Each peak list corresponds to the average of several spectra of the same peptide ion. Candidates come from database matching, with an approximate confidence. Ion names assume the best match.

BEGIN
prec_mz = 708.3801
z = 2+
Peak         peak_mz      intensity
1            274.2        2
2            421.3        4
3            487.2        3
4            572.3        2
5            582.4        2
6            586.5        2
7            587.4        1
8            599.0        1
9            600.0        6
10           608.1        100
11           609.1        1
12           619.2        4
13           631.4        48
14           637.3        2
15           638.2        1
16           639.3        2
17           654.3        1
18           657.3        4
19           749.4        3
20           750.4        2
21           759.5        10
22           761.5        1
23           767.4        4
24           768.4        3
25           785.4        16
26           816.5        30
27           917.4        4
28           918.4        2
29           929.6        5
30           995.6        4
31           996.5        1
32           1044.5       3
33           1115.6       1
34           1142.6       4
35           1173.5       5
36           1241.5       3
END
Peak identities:
- y2 +VR, 274.2
- y3 +F, 421.3
- y5 +PL, 631.4
- y6 +Q, 759.5
- y7 +G, 816.5
- y8 +L, 929.6
- y9 +D, 1044.5
- y10 +E, 1173.5
- b4, 487.2
- b6 +LG, 657.3
- b7 +Q, 785.4
- b9 +PL, 995.6
- b10 +F, 1142.6
- b6-H2O, 639.3
- b7-H2O, 767.4
- b9 13C, 996.5
Putative IDs:
#1 LEEDLGQPLFVR (99%)
Elemental formula: C64H102N16O20
Theoretical neutral mass: 1414.7456 Da
Share of listed intensity explained: 50%
Protein: HTH-type transcriptional regulator IlvY (ilvY, P05827)
Location: 39-50
Protein's organism: Escherichia coli
Order not shown by the fragments: L1-E2, P8-L9, V11-R12

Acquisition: The sample was prepared from Escherichia coli. Peptide fragmentation: CID. Fragment masses are of low resolution, good to about 0.5 m/z.